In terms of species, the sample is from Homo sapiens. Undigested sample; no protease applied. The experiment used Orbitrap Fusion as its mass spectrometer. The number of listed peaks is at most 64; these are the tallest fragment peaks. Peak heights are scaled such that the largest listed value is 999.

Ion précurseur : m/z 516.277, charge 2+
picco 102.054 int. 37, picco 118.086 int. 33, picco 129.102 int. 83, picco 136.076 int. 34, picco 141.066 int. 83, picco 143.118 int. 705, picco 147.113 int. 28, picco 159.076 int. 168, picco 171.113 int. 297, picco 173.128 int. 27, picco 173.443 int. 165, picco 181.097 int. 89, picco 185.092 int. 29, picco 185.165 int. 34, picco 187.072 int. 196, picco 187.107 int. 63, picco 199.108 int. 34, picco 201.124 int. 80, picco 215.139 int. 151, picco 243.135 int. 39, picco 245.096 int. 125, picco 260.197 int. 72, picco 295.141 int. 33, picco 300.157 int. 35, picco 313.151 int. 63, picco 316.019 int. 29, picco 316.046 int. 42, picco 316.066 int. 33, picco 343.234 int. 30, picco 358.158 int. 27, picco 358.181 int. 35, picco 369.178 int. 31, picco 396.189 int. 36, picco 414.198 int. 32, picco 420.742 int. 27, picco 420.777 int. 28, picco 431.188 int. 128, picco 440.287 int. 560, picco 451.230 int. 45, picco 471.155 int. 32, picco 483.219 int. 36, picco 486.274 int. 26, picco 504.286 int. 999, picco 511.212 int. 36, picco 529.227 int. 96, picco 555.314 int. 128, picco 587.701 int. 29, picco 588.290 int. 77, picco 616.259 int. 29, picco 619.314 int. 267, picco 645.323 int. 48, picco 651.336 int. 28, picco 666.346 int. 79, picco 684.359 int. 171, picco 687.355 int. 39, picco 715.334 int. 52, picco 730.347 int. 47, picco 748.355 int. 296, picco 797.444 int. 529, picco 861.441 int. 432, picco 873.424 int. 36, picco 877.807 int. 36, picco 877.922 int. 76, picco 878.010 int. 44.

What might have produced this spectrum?
AVLEDPM[Oxidation]LK
Confidence: firm, 99%
Not ruled out: -

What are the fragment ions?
{"102.05": "E immonium", "129.10": "y1-H2O", "143.12": "a2", "147.11": "y1", "171.11": "b2", "215.14": "internal LE-CO", "243.14": "internal LE", "245.10": "internal PM[Oxidation]", "260.20": "y2", "343.23": "y3-CH4SO", "358.18": "internal PM[Oxidation]L", "440.29": "y4-CH4SO", "486.27": "y4-H2O", "504.29": "y4", "555.31": "y5-CH4SO", "619.31": "y5", "684.36": "y6-CH4SO", "730.35": "y6-H2O", "748.36": "y6", "797.44": "y7-CH4SO", "861.44": "y7"}